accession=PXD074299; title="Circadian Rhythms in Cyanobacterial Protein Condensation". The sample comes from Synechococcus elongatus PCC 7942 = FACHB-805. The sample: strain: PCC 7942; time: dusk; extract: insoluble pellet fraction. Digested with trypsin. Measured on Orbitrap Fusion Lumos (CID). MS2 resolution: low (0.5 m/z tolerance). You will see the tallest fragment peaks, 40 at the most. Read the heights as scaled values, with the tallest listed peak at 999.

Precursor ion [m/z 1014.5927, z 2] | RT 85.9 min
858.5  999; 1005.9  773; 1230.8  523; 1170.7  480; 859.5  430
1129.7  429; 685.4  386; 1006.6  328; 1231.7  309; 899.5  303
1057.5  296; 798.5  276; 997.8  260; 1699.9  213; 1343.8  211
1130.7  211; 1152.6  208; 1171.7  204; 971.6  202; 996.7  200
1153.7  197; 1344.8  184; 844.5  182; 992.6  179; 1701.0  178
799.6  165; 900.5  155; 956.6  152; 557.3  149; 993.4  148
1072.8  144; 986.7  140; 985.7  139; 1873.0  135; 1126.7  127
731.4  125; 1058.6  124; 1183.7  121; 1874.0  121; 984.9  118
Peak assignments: 858.5 -> y8, 971.6 -> y9, 1072.8 -> y10, 1129.7 -> y11, 1230.8 -> y12, 1343.8 -> y13, 1699.9 -> y16, 557.3 -> b3, 685.4 -> b4, 798.5 -> b5, 899.5 -> b6, 956.6 -> b7, 1057.5 -> b8, 1170.7 -> b9, 1152.6 -> b9-H2O, 1005.9 -> prec-H2O 2+, 799.6 -> b5 iso1, 859.5 -> y8 iso1, 900.5 -> b6 iso1, 1058.6 -> b8 iso1, 1130.7 -> y11 iso1, 1171.7 -> b9 iso1, 1231.7 -> y12 iso1, 1344.8 -> y13 iso1, 1701.0 -> y16 iso1
Assignment: [+229.1629]-VNNQLTGTLPGAFVVLR, probability 99%
Modifications: a TMT 6/10/11-plex tag on the N-terminus; Molecular formula: C89[13C]4H155N24[15N]O25; Precursor error: -1.1 ppm; Intensity explained: 75%